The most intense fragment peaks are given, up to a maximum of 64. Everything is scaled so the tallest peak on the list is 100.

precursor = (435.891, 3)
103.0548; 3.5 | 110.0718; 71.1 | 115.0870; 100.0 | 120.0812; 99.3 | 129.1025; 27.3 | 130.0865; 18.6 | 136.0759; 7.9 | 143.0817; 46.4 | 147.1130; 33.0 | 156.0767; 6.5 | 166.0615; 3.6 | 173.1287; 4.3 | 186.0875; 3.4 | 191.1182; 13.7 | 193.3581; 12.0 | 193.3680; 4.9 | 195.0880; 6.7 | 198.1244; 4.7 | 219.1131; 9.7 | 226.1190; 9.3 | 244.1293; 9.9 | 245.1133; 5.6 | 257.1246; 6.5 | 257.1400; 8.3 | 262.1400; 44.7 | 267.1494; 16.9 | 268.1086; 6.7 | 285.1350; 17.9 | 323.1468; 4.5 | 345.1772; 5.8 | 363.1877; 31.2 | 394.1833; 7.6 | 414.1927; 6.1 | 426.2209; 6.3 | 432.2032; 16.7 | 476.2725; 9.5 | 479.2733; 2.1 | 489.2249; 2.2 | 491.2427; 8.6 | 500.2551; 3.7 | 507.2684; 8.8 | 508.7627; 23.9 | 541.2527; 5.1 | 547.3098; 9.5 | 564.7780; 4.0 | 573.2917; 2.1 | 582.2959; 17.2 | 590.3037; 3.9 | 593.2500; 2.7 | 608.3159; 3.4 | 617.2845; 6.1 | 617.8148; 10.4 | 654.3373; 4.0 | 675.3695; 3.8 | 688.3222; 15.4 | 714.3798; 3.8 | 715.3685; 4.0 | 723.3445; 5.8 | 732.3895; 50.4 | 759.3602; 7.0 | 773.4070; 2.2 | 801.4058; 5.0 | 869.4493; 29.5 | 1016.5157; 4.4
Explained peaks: 110.0718 (immonium H) | 115.0870 (a2) | 120.0812 (immonium F) | 129.1025 (y1-H2O) | 130.0865 (y1-NH3) | 143.0817 (b2) | 147.1130 (y1) | 186.0875 (GQ internal) | 191.1182 (AF-CO internal) | 195.0880 (HG internal) | 219.1131 (AF internal) | 244.1293 (y2-H2O) | 245.1133 (y2-NH3) | 257.1246 (GQA internal) | 257.1400 (FH-CO internal) | 262.1400 (y2) | 285.1350 (FH internal) | 323.1468 (HGQ internal) | 345.1772 (y3-H2O) | 363.1877 (y3) | 394.1833 (HGQA internal) | 426.2209 (y8-H2O++) | 432.2032 (FFH internal) | 476.2725 (y4) | 489.2249 (FFHG internal) | 508.7627 (y9++) | 547.3098 (y5) | 573.2917 (y10-H2O++) | 582.2959 (y10++) | 617.8148 (y11++) | 675.3695 (y6) | 714.3798 (y7-H2O) | 715.3685 (y7-NH3) | 732.3895 (y7) | 759.3602 (b7) | 869.4493 (y8) | 1016.5157 (y9)
Proposed peptides: {"AAFFHGQALTN[Deamidated]K": "99%"}
Modified residues: deamidation on N11
Calculated monoisotopic mass: 1304.6513 Da
Cleavages seen: 11 of 11
From protein: Ceruloplasmin (CP, P00450)
Protein positions: 296-307
Taxon: Homo sapiens
Neutral mass: 1304.651 Da

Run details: In terms of species, the sample is from Homo sapiens. Sample details: material: blood plasma. Fragmented by HCD.